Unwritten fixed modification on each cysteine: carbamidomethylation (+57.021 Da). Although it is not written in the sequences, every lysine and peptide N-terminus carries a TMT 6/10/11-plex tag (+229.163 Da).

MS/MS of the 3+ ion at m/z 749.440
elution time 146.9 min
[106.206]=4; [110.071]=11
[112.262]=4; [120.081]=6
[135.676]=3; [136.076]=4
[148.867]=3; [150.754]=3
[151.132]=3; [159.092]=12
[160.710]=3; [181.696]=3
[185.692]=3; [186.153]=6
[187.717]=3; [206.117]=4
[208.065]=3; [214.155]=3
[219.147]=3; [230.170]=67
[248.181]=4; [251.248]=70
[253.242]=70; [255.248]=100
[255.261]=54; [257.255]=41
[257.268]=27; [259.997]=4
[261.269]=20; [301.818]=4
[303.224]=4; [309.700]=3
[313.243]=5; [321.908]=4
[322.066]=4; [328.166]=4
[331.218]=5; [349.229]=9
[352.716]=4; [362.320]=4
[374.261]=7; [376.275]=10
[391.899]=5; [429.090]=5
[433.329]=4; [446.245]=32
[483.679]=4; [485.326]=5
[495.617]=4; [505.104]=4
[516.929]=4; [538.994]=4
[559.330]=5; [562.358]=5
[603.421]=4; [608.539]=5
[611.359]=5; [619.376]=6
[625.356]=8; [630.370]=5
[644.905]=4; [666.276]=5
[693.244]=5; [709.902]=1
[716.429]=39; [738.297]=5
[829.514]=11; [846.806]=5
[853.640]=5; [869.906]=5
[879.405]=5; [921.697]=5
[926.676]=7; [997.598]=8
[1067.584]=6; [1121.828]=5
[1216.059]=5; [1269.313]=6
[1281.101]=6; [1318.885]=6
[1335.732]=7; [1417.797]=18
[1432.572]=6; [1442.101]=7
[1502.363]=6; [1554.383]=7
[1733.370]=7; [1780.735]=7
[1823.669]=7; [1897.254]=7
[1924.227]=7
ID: TN[Deamidated]LAMMKPALPGWK (confident, 99%)
Calculated mass: 2245.2935 Da
Share of listed intensity explained: 25%
Cleavages seen: 10 of 13
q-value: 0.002
Protein: phosphoenolpyruvate carboxykinase (GTP) (A0A3Q2FEZ2)
Protein positions: 300-313
Protein's organism: Cyprinodon variegatus
Observed mass: 2245.298 Da
Order not shown by the fragments: M5-K7, P8-A9
Interpreted peaks:
159.092 → Imm-W
230.170 → whole tag
303.224 → a1
331.218 → b1
376.275 → y1
446.245 → b2
559.330 → b3
562.358 → y2
619.376 → y3
625.356 → b7++
630.370 → b4
716.429 → y4
829.514 → y5
997.598 → y7
1417.797 → b9

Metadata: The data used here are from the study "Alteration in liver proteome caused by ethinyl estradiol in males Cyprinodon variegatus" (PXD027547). The sample derives from Cyprinodon variegatus. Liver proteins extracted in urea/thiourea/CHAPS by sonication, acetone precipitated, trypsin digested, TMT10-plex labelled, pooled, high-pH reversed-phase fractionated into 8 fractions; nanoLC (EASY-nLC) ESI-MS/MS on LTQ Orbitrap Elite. The sample: run type: fraction series; material: liver; sex: male; TMT mix: 5 ethinyl estradiol 100 ng/L pools and 5 solvent control (DMSO) pools; time: 7 days exposure. Digestion: trypsin. Source instrument: LTQ Orbitrap Elite.